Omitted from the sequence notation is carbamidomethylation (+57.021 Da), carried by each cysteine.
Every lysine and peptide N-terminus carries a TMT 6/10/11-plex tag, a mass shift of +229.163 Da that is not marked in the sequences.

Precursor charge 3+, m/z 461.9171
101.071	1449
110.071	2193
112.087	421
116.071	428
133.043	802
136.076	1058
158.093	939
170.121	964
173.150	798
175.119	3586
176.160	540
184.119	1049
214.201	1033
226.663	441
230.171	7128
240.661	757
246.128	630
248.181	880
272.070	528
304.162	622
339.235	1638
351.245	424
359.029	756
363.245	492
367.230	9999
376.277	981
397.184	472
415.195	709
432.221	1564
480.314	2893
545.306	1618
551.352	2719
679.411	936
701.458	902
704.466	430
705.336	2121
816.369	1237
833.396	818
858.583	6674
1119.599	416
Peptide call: HLAQCLQER (99%)
Mods: only the fixed ones
Mass error: +0.2 ppm
Explained intensity: 71%
Bonds covered: 8 of 8
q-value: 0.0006
Precursor neutral mass: 1382.729 Da
Residues whose order the peaks leave open: none
Peaks accounted for: Q immonium = 101.071; H immonium = 110.071; R-NH3 immonium = 112.087; C(cam) immonium = 133.043; y1-NH3 = 158.093; y1 = 175.119; b1++ = 184.119; tag ion = 230.171; b2++ = 240.661; y2 = 304.162; a1 = 339.235; b1 = 367.230; y3-NH3 = 415.195; y3 = 432.221; b2 = 480.314; y4 = 545.306; b3 = 551.352; b4 = 679.411; y5 = 705.336; y6-NH3 = 816.369; y6 = 833.396

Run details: Source species: Homo sapiens. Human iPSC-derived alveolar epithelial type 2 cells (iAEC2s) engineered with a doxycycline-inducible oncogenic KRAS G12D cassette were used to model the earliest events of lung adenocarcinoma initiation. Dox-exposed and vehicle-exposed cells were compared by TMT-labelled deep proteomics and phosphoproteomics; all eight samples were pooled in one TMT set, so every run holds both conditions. Protein digestion was performed with trypsin. Acquisition was done on Q Exactive HF-X. These are deconvoluted peaks, so an ion of higher charge, the precursor included, can appear at its 1+ m/z.